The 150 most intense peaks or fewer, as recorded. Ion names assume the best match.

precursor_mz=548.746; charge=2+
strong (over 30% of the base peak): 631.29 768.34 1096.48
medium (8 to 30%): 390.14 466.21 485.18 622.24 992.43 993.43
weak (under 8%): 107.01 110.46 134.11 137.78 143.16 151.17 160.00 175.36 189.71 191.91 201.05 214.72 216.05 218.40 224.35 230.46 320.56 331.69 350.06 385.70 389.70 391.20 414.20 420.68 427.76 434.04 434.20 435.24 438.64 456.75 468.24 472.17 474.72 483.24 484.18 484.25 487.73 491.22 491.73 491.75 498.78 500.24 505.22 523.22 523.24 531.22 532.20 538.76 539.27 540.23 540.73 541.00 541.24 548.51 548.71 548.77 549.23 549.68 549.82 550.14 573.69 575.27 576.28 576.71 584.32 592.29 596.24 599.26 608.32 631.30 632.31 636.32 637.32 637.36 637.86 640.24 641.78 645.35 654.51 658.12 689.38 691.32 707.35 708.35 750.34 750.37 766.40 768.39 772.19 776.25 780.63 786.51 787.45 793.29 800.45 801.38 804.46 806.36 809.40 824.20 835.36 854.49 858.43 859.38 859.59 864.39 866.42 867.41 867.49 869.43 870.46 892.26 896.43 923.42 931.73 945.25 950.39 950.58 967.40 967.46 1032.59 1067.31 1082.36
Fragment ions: {"390.14": "y2", "631.29": "y5", "768.34": "y6", "867.41": "y7", "434.20": "y7++", "466.21": "b4", "523.22": "b5", "636.32": "b6", "707.35": "b7", "950.39": "b8", "505.22": "b5-H2O", "608.32": "a6", "540.23": "prec-NH3++", "1096.48": "prec", "485.18": "internal GLAY(+79.97)"}
Top candidate: DNVHGLAY(+79.97)K
Est. probability: 99%
Formula: C45H70N13O17P | Monoisotopic mass: 1095.4750 Da | Explained intensity: 48% | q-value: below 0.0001 | Protein match: G patch domain-containing protein 1 (GPATCH1, Q9BRR8) | Protein's organism: Homo sapiens | Stretches of unproven order: D1-N2

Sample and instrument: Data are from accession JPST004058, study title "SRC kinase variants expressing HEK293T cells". Sample from Homo sapiens. The sample: strain: HEK293T; material: cell lysate; extract: TiO2 phosphopeptide enrichment. The protease used was trypsin.